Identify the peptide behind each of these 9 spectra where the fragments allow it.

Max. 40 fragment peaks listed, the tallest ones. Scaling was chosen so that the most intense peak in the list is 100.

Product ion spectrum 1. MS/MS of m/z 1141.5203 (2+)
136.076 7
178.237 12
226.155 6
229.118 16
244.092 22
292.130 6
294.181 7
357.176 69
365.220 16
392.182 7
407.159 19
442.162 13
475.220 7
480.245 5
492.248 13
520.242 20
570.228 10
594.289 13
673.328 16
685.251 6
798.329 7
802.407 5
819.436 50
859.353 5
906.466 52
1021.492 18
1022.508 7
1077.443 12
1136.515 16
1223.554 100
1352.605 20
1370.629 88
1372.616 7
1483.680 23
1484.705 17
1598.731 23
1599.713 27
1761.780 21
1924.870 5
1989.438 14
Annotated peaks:
m/z 294.181: y2
m/z 365.220: y3
m/z 480.245: y4
m/z 594.289: y5
m/z 819.436: y7
m/z 906.466: y8
m/z 1021.492: y9
m/z 1136.515: y10
m/z 1223.554: y11
m/z 1370.629: y12
m/z 1598.731: y14
m/z 1761.780: y15
m/z 1924.870: y16
m/z 229.118: b2
m/z 357.176: b3
m/z 520.242: b4
m/z 798.329: b6
m/z 802.407: y7-NH3
m/z 1352.605: y12-H2O
m/z 492.248: a4
m/z 226.155: internal PK
m/z 244.092: internal DQ
m/z 292.130: internal QY
m/z 392.182: internal YDL
m/z 407.159: internal DQY
m/z 442.162: internal YYD
m/z 673.328: internal PKNDAF
m/z 136.076: imm. Y
Match: IDQYYDLFSDDSPKNDAFK via the M+1 peak (0.99)
Modified residues: none | Matched intensity: 82% | From protein: Alpha-2-macroglobulin receptor-associated protein (LOC113496681, A0A7E5VTW7)

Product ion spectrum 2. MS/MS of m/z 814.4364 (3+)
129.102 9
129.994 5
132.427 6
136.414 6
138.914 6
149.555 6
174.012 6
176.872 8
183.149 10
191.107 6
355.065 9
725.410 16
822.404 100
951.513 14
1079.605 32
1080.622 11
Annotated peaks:
m/z 191.107: y3++
m/z 822.404: y8
m/z 725.410: b6
m/z 951.513: b8
m/z 1079.605: b9
m/z 129.102: y1-H2O
Match: MLNRPLPEKPITLDPGEGTSFK via the M+1 peak (0.60)

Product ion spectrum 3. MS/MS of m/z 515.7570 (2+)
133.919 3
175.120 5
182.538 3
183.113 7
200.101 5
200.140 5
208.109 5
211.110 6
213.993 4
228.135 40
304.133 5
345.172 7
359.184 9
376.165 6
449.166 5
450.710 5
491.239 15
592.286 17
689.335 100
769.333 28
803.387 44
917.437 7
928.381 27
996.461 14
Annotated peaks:
m/z 175.120: y1
m/z 491.239: y4
m/z 592.286: y5
m/z 689.335: y6
m/z 345.172: y6++
m/z 803.387: y7
m/z 917.437: y8
m/z 228.135: b2
m/z 359.184: y2-H2O
m/z 450.710: y8-NH3++
m/z 211.110: b2-NH3
m/z 200.140: a2
Match: LNNPTGGW(ox)R (0.70)

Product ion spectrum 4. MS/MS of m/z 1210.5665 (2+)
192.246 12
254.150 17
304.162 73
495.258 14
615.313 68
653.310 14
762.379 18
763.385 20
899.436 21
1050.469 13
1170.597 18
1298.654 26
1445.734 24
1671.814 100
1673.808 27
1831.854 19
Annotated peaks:
m/z 304.162: y2
m/z 615.313: y5
m/z 762.379: y6
m/z 899.436: y7
m/z 1170.597: y10
m/z 1298.654: y12
m/z 1445.734: y13
m/z 1671.814: y15
m/z 1831.854: y16
m/z 254.150: b3-H2O
m/z 763.385: y6 isotope
Match: ATVANMC(cam)PEFGATVAHFPVDER via the M+1 peak (0.90)
Modified residues: carbamidomethylation on C7 | Matched intensity: 83%

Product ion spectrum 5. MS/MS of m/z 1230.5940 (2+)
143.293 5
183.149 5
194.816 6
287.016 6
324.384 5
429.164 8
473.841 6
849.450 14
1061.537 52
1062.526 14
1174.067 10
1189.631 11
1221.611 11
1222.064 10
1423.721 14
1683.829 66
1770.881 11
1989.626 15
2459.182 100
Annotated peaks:
m/z 849.450: y7
m/z 1061.537: y9
m/z 1189.631: y10
m/z 1423.721: y12
m/z 1683.829: y14
m/z 1770.881: y15
m/z 183.149: a2
m/z 2459.182: prec
m/z 429.164: internal PSED
Match: LPSEDFSPYSFKPDTVTPEFR via the M+1 peak (0.90)
Modified residues: none | Matched intensity: 76% | From protein: Nardilysin-like isoform X1 (LOC113503180, A0A7E5WKF1)

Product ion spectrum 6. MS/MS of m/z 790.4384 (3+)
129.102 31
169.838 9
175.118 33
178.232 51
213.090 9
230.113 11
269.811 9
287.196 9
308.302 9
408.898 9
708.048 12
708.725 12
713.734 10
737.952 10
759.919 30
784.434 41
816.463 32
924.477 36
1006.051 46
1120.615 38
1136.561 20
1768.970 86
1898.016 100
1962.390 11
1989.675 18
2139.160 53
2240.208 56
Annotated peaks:
m/z 175.118: y1
m/z 924.477: y8
m/z 1136.561: y10
m/z 759.919: y13++
m/z 816.463: y14++
m/z 1768.970: y15
m/z 1898.016: y16
m/z 1006.051: y17++
m/z 2139.160: y18
m/z 2240.208: y19
m/z 1120.615: y19++
m/z 784.434: prec-NH3+++
m/z 230.113: internal TQ
Match: KTQLEHILLRPDTYIGSVER via the M+1 peak (0.99)
Modified residues: none | Matched intensity: 74%

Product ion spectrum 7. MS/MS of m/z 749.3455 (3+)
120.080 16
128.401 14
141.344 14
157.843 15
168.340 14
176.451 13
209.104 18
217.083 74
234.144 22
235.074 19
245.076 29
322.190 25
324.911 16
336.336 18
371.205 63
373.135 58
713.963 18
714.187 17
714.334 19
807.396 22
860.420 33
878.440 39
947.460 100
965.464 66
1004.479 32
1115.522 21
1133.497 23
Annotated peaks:
m/z 234.144: y2
m/z 371.205: y3
m/z 860.420: y7
m/z 947.460: y8
m/z 1004.479: y9
m/z 245.076: b2
m/z 373.135: b3
m/z 807.396: b7
m/z 878.440: b8
m/z 965.464: b9
m/z 1115.522: y10-H2O
m/z 217.083: a2
m/z 209.104: internal AH
m/z 235.074: internal SM(ox)
m/z 322.190: internal IAH
m/z 120.080: imm. F
Match: DEQIAHLASM(ox)EGSFNDLHSK via the M+1 peak (0.99)
Modified residues: oxidation on M10 | Matched intensity: 78% | From protein: Uncharacterized protein LOC113504913 (LOC113504913, A0A7E5WSE6)

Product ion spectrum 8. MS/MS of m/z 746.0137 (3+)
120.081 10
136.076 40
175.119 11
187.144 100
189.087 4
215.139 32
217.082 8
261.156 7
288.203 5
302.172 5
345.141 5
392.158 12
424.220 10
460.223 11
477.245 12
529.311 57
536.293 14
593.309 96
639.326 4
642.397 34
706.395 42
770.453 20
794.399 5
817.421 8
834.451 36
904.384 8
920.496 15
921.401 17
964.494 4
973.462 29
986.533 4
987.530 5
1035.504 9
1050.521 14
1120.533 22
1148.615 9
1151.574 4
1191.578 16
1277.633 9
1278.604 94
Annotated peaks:
m/z 175.119: y1
m/z 288.203: y2
m/z 536.293: y4
m/z 593.309: y5
m/z 706.395: y6
m/z 834.451: y7
m/z 1050.521: y9
m/z 1151.574: y10
m/z 392.158: b4
m/z 921.401: b9
m/z 529.311: y5-CH4SO
m/z 642.397: y6-CH4SO
m/z 770.453: y7-CH4SO
m/z 817.421: y7-NH3
m/z 986.533: y9-CH4SO
m/z 345.141: internal SEQ
m/z 136.076: imm. Y
m/z 987.530: y9-CH4SO isotope
Match: YGGNITEGEYTSEQIGTM(ox)LR via the M+1 peak (0.99)
Modified residues: oxidation on M18 | Matched intensity: 50%

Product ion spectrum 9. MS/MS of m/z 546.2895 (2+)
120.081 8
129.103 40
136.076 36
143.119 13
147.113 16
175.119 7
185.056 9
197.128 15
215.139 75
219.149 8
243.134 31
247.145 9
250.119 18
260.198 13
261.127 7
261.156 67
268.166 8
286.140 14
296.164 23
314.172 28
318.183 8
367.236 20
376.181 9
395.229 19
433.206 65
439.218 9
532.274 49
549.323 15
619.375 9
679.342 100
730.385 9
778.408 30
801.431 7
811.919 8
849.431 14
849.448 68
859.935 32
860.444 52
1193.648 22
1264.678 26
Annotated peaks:
m/z 147.113: y1
m/z 261.156: y2
m/z 376.181: y3
m/z 433.206: y4
m/z 532.274: y5
m/z 679.342: y6
m/z 778.408: y7
m/z 849.448: y8
m/z 243.134: b2
m/z 314.172: b3
m/z 129.103: y1-H2O
m/z 296.164: b3-H2O
m/z 395.229: b4-H2O
m/z 215.139: a2
m/z 219.149: internal VF-CO
m/z 247.145: internal VF
m/z 318.183: internal AVF
m/z 120.081: imm. F
Match: ELAVFVGN(deam)NK (0.95)
Modified residues: deamidation on N8 | Precursor error: -1.3 ppm | Matched intensity: 64% | From protein: Actin-interacting protein 1 (LOC113501771, A0A7E5WEF2)

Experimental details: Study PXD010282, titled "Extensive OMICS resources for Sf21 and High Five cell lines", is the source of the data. Species listed for the study: Spodoptera frugiperda and Trichoplusia ni. Protein cleavage by trypsin. Charge deconvolution was applied to those fragments whose charge was readable.